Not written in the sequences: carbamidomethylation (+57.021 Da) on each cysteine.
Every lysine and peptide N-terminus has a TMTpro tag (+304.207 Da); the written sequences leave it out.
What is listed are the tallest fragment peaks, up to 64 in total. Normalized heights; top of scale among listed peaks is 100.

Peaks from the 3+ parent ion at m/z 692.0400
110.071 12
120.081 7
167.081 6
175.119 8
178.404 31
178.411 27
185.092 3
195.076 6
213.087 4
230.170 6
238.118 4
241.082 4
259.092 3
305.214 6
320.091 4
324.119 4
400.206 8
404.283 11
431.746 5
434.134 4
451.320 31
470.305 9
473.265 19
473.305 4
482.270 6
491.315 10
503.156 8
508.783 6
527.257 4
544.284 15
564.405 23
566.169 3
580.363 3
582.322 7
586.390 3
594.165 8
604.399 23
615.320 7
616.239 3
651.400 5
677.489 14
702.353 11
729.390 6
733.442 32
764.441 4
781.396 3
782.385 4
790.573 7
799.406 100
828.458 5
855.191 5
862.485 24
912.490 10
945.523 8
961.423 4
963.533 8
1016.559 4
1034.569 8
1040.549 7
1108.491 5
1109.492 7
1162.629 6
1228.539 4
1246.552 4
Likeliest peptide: VSLEETAQLPSAPQGSR, 0.99
Mods: only the fixed ones; Molecular formula: C82[13C]7H149N23[15N]2O31; Error: -2.2 ppm; Bond coverage: 13 of 16; Protein match: Partner of Y14 and mago (PYM1, Q9BRP8); Position in protein: 116-132; Protein's organism: Homo sapiens; Neutral mass: 2073.098 Da; Order taken from the database: P13-S16
Identified fragments: 167.081: int. PS-H2O, 175.119: y1, 185.092: int. PS, 241.082: int. EE-H2O, 259.092: int. EE, 305.214: tag ion, 400.206: y8++, 404.283: b1, 473.305: b2-H2O, 491.315: b2, 527.257: y5-NH3, 544.284: y5, 586.390: b3-H2O, 604.399: b3, 615.320: y6, 702.353: y7, 733.442: b4, 781.396: y8-H2O, 782.385: y8-NH3, 799.406: y8, 862.485: b5, 912.490: y9, 945.523: b6-H2O, 963.533: b6, 1016.559: b7-H2O, 1034.569: b7, 1040.549: y10, 1162.629: b8

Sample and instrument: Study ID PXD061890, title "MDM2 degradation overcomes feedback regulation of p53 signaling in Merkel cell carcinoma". Sampled organism(s): Homo sapiens. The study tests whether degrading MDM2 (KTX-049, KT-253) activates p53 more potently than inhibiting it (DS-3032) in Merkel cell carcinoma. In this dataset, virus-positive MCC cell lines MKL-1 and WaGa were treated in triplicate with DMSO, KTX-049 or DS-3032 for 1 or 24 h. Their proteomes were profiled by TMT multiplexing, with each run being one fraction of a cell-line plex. The sample was digested using trypsin. Instrument: Orbitrap Fusion Lumos (fragmentation by HCD).